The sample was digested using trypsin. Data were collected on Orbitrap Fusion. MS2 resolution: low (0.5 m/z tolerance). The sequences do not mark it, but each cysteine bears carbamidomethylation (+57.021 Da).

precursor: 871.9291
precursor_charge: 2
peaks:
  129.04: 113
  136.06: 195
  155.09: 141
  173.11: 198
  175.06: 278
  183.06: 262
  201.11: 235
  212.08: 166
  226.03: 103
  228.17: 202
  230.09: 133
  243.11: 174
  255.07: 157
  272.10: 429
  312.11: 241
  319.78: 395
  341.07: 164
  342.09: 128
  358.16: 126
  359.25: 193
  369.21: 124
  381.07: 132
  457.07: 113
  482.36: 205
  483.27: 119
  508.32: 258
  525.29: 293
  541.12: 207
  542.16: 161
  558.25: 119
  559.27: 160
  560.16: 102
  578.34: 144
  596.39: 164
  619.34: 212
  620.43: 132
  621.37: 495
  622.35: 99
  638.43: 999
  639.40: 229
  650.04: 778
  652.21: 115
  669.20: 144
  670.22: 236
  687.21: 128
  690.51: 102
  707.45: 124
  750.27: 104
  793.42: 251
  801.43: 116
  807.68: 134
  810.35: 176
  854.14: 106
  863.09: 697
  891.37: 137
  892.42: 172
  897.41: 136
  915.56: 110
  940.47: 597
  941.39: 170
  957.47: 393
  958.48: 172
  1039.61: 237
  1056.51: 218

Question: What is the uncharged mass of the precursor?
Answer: Taking the proton mass 1.00728 off the m/z and then multiplying by 2 gives 1741.844 Da.

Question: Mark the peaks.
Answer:
638.43,y5+
650.04,y11++
863.09,prec-H2O++
940.47,y8-NH3+
621.37,y5-NH3+
272.10,y2+
957.47,y8+
525.29,y4+
175.06,y1+
183.06,b2-H2O+
793.42,y7-NH3+
312.11,b3-H2O+
670.22,b6-NH3+
201.11,b2+
639.40,y5+ isotope
1056.51,y9+
541.12,b5-H2O+
173.11,a2+
810.35,y7+
958.48,y8+ isotope
941.39,y8-NH3+ isotope
559.27,b5+
255.07,y2-NH3+
669.20,b6-H2O+
687.21,b6+
707.45,y12++
622.35,y5-NH3+ isotope

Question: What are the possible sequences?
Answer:
1. EAEDNQVFGDLPRPR [0.99]

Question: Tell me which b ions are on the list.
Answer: b2, b5 and b6.

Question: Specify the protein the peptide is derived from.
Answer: AKT1 substrate 1 (Proline-rich) (Predicted), isoform CRA_e (Akt1s1_predicted, A6JAT0), residues 315 to 329 (shared; other genes: 1).